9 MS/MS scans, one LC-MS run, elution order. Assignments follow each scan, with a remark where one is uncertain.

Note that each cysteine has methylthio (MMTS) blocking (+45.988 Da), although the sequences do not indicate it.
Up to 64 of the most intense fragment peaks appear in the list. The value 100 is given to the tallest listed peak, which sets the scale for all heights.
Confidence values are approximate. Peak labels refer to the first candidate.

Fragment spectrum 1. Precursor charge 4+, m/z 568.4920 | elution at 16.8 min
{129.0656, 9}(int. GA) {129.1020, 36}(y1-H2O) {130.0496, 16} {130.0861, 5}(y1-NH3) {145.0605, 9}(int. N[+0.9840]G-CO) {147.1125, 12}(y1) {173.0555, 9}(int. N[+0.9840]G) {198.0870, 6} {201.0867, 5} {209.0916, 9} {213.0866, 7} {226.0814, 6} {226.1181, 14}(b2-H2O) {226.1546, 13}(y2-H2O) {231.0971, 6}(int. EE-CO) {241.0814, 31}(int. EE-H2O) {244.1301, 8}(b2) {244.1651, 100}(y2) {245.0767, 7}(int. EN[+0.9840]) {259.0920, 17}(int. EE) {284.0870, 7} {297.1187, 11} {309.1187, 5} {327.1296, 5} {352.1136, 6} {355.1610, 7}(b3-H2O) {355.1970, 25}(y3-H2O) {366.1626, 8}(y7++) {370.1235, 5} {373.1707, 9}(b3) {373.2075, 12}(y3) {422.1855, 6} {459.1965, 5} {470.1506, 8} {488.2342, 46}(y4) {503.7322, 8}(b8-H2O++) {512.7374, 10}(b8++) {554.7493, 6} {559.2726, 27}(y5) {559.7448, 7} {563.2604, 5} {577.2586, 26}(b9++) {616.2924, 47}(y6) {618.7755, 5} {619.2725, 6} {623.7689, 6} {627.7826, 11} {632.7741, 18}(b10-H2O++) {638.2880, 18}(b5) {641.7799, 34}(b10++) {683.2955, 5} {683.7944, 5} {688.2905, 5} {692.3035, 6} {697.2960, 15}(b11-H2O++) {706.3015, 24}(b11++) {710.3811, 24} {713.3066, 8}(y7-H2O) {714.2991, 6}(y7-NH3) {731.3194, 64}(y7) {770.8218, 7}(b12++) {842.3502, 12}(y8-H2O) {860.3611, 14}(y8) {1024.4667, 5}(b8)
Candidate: DKEQHKEEEEEEN[+0.9840]GADEPK (prob. 0.99)
Chemical formula: C91H139N25O43
Monoisotopic mass: 2269.9459 Da
Error: -3.1 ppm
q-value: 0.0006
Neutral mass: 2269.939 Da

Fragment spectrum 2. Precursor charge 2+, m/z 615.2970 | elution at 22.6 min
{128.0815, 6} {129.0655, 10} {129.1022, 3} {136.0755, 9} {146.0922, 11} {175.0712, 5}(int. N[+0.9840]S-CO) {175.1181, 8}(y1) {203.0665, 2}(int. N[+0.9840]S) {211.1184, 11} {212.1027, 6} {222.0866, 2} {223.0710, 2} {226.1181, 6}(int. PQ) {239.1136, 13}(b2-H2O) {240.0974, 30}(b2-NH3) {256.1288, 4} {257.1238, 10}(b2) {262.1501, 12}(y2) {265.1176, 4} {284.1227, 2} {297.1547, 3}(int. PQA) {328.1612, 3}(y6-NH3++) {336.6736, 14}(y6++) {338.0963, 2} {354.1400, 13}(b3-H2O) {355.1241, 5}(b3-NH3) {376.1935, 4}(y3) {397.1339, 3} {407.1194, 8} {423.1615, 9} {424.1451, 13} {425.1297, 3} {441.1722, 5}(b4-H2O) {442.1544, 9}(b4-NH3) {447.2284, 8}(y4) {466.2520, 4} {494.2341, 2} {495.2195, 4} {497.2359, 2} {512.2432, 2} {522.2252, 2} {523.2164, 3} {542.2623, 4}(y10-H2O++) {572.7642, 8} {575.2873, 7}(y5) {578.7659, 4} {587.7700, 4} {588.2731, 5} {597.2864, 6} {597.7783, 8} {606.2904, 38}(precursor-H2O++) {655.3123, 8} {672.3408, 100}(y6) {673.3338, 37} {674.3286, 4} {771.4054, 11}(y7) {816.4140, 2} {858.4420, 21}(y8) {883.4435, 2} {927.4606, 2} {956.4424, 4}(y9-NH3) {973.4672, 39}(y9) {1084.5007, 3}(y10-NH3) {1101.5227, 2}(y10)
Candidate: QQN[+0.9840]SVPQANSR (prob. 0.99)
Chemical formula: C48H80N18O20
Monoisotopic mass: 1228.5796 Da
Error: -0.1 ppm
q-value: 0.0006
Neutral mass: 1228.579 Da

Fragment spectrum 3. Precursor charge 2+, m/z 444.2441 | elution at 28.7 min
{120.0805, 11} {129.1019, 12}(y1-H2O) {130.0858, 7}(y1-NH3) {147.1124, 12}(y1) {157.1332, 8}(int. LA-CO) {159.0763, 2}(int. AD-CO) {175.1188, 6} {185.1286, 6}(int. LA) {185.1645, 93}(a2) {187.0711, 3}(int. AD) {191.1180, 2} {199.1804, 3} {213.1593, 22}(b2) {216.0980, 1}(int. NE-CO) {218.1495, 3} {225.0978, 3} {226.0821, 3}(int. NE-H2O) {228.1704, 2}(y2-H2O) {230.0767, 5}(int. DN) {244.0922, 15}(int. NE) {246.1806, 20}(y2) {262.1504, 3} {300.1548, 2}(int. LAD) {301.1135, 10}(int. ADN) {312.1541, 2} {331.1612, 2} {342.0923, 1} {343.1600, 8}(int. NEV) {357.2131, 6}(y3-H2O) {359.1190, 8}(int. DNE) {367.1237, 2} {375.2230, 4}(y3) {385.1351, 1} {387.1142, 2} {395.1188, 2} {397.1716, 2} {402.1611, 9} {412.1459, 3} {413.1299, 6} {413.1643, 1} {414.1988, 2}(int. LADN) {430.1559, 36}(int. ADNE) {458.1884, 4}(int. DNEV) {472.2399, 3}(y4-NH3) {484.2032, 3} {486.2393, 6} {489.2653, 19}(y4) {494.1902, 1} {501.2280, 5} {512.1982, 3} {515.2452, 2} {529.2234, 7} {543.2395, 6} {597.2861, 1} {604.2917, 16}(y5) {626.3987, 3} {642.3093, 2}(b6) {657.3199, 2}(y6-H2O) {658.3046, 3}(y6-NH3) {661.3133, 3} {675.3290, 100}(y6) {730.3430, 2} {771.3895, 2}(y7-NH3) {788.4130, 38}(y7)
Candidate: VLADNEVK (prob. 0.99)
Chemical formula: C38H66N10O14
Monoisotopic mass: 886.4760 Da
Error: -2.6 ppm
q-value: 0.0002
Neutral mass: 886.474 Da

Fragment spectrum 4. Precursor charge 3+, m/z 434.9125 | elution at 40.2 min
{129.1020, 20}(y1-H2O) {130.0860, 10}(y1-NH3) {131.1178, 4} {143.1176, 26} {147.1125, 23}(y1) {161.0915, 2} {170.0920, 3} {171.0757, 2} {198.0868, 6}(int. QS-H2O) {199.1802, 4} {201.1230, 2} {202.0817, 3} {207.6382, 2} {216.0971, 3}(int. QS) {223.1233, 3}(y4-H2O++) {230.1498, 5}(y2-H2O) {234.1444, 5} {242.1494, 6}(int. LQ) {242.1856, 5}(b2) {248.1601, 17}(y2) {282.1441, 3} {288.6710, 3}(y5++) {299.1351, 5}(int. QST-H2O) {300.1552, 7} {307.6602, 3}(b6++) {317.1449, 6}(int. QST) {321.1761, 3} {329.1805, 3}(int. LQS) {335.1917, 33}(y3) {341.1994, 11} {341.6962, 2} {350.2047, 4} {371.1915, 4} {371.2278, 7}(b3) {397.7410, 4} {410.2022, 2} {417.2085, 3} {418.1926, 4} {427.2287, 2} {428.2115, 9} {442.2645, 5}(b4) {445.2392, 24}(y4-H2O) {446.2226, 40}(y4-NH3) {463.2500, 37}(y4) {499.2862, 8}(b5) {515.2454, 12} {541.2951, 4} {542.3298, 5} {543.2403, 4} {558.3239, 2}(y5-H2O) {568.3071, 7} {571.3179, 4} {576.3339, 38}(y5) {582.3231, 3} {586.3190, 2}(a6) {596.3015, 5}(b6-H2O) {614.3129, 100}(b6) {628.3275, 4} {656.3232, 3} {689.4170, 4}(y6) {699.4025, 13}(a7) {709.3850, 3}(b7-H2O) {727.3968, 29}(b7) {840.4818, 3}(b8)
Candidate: VK[+14.0157]EAGDLLQSTK (prob. 0.85)
Chemical formula: C56H99N15O20
Monoisotopic mass: 1301.7191 Da
Error: -2.6 ppm
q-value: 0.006
Neutral mass: 1301.716 Da

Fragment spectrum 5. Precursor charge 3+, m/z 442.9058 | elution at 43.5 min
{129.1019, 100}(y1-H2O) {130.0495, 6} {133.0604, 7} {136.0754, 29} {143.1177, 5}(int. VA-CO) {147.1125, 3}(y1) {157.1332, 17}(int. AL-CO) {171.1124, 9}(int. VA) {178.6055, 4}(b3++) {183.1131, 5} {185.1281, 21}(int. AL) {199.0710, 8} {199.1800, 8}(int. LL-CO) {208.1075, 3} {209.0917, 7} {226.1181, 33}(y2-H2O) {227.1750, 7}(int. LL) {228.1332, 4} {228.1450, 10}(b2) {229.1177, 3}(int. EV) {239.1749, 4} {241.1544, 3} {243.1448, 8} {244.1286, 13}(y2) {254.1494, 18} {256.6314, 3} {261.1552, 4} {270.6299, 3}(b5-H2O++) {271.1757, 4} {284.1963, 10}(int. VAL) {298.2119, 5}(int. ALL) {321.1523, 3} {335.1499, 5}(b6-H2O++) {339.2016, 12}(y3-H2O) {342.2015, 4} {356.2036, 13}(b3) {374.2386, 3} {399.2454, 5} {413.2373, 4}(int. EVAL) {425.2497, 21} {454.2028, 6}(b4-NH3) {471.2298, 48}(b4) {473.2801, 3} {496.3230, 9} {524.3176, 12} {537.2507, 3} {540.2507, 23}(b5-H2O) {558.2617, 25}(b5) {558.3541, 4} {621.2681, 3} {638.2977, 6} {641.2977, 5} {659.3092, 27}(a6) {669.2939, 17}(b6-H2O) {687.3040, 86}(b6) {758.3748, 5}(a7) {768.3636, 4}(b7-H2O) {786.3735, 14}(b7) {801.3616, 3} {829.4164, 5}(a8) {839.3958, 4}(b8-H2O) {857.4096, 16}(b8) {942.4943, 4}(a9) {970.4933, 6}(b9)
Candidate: RAQDSEVALLN[-17.0265]K (prob. 0.50)
Neutral mass: 1325.696 Da

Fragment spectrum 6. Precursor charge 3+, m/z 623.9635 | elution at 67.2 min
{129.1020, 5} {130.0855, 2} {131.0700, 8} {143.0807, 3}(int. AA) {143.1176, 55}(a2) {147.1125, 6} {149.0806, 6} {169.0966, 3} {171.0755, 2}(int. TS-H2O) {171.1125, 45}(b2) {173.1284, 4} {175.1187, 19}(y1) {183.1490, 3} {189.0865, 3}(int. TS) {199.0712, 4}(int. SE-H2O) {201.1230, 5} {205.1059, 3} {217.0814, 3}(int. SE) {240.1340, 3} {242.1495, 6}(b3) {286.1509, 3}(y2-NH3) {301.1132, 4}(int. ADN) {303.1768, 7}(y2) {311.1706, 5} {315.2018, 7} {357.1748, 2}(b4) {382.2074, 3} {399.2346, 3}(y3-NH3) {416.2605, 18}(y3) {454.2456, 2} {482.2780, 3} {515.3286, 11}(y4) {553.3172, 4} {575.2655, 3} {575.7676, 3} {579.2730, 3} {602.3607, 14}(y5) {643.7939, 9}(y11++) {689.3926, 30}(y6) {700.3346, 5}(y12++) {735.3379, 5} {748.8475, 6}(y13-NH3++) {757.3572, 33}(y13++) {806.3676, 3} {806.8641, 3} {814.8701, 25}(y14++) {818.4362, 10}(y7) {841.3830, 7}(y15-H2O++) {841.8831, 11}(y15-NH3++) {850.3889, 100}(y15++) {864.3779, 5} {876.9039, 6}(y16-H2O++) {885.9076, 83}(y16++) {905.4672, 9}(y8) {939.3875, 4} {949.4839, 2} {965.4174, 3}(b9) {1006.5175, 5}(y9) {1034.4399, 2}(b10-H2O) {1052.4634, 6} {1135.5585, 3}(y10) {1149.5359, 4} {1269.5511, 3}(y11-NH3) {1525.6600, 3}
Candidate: VAADNIEETSESSVLQR with a sodium ion in place of a proton (+21.982 Da); the site is not settled (prob. 0.90)
Neutral mass: 1868.869 Da

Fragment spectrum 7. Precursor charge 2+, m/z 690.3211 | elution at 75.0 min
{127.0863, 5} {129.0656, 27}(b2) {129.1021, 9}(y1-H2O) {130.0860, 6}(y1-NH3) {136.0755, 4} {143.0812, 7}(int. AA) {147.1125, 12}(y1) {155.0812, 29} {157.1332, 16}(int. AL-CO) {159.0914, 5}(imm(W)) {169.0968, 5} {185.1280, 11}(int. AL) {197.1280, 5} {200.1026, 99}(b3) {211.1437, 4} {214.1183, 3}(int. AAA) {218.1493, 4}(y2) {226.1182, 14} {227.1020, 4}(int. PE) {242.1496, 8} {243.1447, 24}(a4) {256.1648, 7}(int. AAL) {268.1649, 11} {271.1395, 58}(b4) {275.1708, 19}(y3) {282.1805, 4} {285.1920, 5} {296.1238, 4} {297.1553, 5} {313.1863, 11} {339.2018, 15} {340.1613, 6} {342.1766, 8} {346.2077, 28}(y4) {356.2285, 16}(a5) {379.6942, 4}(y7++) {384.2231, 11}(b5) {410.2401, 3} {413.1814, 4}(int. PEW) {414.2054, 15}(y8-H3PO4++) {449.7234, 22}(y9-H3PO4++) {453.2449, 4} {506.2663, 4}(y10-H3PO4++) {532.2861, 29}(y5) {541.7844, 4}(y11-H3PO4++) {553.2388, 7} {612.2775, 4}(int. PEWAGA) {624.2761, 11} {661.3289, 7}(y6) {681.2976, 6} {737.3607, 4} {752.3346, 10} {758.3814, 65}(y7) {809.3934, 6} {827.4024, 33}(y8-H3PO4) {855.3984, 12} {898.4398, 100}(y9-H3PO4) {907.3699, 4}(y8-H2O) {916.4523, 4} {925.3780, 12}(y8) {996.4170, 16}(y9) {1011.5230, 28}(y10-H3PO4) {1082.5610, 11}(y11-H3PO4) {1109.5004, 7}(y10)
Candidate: GAAALAS[+79.9663]PEWAGAK (prob. 0.99)
Chemical formula: C58H91N16O21P
Monoisotopic mass: 1378.6282 Da
Error: -0.4 ppm
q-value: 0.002
Neutral mass: 1378.628 Da

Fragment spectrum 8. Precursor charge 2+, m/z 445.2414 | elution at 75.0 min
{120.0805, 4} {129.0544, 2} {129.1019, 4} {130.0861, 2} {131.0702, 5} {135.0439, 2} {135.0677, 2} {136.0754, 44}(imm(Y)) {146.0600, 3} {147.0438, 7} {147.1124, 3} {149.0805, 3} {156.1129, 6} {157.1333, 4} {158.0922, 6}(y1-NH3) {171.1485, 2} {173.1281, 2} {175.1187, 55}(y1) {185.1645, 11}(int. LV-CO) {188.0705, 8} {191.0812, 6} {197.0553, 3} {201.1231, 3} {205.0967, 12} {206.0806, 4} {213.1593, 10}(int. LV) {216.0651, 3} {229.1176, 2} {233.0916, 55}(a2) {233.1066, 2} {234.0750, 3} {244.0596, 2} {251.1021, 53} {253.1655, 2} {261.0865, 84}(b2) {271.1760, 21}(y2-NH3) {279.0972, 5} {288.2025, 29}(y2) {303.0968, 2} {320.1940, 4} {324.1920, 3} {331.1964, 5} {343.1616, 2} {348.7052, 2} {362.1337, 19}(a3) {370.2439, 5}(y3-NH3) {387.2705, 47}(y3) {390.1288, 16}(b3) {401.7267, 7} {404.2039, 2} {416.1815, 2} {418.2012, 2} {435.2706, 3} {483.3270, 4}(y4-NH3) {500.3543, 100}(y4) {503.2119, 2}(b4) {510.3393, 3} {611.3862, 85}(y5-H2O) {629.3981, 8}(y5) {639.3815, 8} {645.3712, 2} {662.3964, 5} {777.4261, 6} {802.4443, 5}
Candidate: D[-18.0106]YELVIR (prob. 0.65) or DYE[-18.0106]LVIR (prob. 0.25)
Neutral mass: 888.468 Da

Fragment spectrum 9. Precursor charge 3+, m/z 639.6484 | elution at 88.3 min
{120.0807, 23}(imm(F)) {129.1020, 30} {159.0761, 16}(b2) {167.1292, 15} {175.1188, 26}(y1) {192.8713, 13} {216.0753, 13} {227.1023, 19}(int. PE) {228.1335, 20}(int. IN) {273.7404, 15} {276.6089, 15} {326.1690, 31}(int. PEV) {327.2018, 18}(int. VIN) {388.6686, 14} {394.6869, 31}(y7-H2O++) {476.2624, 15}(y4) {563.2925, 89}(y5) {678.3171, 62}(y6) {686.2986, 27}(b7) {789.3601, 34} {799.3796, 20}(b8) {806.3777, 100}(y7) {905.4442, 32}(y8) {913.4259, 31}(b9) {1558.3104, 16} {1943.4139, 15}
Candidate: ASSDPEVINVVQN[+0.9840]SGPFR (prob. 0.99)
Chemical formula: C82H129N23O30
Monoisotopic mass: 1915.9276 Da
Error: -2.2 ppm
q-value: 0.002
Neutral mass: 1915.923 Da

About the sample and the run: This one is from Marchantia polymorpha. Cleavage enzyme: trypsin. Precursors were fragmented using HCD; instrument: Orbitrap Exploris 480.